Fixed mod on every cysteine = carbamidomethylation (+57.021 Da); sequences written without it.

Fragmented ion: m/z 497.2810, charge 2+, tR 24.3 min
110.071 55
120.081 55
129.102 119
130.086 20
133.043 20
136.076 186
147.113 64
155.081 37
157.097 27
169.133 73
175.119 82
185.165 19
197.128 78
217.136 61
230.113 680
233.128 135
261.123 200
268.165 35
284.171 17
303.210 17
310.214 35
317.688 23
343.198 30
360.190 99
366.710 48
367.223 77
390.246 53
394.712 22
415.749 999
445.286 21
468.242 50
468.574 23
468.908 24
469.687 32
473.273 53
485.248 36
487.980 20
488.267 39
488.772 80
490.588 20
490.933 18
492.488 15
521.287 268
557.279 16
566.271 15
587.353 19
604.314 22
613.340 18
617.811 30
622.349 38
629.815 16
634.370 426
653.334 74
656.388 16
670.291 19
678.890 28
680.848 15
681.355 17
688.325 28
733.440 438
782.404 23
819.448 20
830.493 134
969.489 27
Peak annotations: y1 at 175.119; y2 at 303.210; y3 at 390.246; y4 at 521.287; y5 at 634.370; y5^2 at 317.688; y6 at 733.440; y6^2 at 367.223; y7 at 830.493; y7^2 at 415.749; b2 at 261.123; b3 at 360.190; b4 at 473.273; b5 at 604.314; b7 at 819.448; a2 at 233.128; precursor-NH3^2 at 488.772; int. PV-CO at 169.133; int. PV at 197.128; int. PVI at 310.214; Y immonium at 136.076
Best candidate: YPVIMSKR
Estimated probability: 0.99
Other contenders: none
Mass error: -0.3 ppm | Share of listed intensity explained: 64% | Backbone bonds with an ion: 7 of 7 | Precursor neutral mass: 992.547 Da | Order taken from the database: none

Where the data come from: Precursor fragmentation: HCD. The sample consists of synthetic peptides.